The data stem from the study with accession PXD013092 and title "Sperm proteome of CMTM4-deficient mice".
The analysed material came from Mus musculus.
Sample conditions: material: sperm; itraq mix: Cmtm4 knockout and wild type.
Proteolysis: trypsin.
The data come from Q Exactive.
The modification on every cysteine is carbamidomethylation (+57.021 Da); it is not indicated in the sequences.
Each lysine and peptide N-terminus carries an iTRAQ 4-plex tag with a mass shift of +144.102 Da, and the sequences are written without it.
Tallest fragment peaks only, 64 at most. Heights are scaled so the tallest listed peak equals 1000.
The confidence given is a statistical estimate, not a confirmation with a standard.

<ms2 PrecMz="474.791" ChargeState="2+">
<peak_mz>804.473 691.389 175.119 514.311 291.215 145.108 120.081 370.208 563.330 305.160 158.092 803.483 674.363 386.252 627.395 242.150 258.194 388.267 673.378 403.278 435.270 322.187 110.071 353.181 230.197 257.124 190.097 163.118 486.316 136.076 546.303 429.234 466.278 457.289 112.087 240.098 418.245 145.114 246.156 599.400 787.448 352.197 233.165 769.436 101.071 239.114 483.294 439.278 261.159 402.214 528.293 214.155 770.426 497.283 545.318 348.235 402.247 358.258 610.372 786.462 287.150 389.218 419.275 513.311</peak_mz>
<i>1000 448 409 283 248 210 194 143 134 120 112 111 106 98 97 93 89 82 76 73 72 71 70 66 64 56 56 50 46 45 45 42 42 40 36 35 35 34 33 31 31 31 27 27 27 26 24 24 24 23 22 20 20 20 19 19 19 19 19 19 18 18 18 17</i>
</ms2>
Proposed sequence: LQAGLFR
Posterior probability: 60%
Close rivals: LQALGFR, 10%; anything else, 30%
Two adjacent residues could be the other way round.
Annotated peaks for the first candidate:
imm(Q): 101.071
imm(R-17): 112.087
imm(F): 120.081
tag ion: 145.108
y1-17: 158.092
y1: 175.119
a1: 230.197
int(LF-28): 233.165
int(AGL): 242.150
int(QAG): 257.124
b1: 258.194
int(LF): 261.159
y2-17: 305.160
y2: 322.187
a2: 358.258
int(QAGL): 370.208
b2: 386.252
int(AGLF): 389.218
y3-17: 418.245
y3: 435.270
b3-18: 439.278
b3: 457.289
parent-17(2+): 466.278
a4: 486.316
b4-17: 497.283
b4: 514.311
y5-17: 546.303
y5: 563.330
a5: 599.400
b5-17: 610.372
b5: 627.395
y6-17: 674.363
y6: 691.389